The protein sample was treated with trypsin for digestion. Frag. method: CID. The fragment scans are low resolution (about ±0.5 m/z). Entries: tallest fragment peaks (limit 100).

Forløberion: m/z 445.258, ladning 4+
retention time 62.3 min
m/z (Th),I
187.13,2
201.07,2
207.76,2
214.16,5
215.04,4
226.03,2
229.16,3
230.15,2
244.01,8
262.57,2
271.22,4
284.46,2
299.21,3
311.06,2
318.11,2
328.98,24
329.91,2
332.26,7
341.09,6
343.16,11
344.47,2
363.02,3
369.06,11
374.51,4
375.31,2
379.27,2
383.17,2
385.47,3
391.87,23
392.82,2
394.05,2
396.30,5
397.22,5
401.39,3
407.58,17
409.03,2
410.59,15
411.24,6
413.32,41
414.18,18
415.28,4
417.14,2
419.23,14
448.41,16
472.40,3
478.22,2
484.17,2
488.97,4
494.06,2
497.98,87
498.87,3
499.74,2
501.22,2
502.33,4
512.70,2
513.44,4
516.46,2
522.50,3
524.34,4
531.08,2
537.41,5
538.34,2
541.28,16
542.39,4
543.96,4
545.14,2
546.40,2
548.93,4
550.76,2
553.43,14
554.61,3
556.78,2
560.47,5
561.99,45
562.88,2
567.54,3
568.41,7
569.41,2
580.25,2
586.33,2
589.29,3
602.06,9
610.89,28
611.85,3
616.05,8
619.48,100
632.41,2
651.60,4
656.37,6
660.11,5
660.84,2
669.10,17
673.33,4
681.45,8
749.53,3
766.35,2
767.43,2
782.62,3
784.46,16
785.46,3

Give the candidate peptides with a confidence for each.
1. VNDIVDQVITIGKHVK (0.99)

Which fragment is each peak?
ion	m/z
b2	214.16
y3	383.17
y7²⁺	391.87
y11³⁺	413.32
y8²⁺	448.41
y9²⁺	497.98
b5	541.28
b5+i	542.39
y10²⁺	561.99
y5	568.41
y5+i	569.41
y11²⁺	619.48
b6	656.37
y12²⁺	669.10
y6	681.45
b7	784.46
b7+i	785.46

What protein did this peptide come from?
Glutamate receptor 2 (Gria2, P23819, Mus musculus), residues 216 to 231 (not unique: other genes encoding it, 1).

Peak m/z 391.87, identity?
m/z 391.87 = y7²⁺; the last 7 residues (TIGKHVK), charge 2+.